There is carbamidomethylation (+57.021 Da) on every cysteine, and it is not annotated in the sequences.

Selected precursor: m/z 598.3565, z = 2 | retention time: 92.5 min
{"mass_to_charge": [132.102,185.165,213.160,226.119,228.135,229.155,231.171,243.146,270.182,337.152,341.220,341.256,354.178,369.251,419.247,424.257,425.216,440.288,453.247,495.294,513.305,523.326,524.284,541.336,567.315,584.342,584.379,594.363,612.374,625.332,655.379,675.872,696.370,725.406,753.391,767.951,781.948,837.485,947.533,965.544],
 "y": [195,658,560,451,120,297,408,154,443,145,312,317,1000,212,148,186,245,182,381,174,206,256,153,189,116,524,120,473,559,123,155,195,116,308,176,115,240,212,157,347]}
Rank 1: VLGVATAPQQVL
Confidence in the match: 99%
Modifications: none
Chemical formula: C54H94N14O16
Share of listed intensity explained: 76%
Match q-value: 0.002
From protein: Lysosomal alpha-glucosidase (GAA, P10253)
Position in protein: 906-917
Cleavage: one end was not made by the enzyme
Assignments:
354.178 → int. PQQ
185.165 → a2
213.160 → b2
612.374 → b7
584.342 → y5
594.363 → b7-H2O
226.119 → int. PQ
270.182 → b3
231.171 → y2
453.247 → int. PQQV
965.544 → b10
341.256 → a4
341.220 → y3-H2O
523.326 → b6-H2O
425.216 → int. APQQ
837.485 → b9
369.251 → b4
132.102 → y1
541.336 → b6
440.288 → b5
947.533 → b10-H2O
655.379 → y6
228.135 → int. QV
584.379 → a7
567.315 → y5-NH3

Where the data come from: The sample material stems from Homo sapiens. The sample: method: Orbitrap Fusion Lumos, chymotrypsin digest, EThcD. The digesting enzyme was chymotrypsin. MS2 fragmentation method: HCD.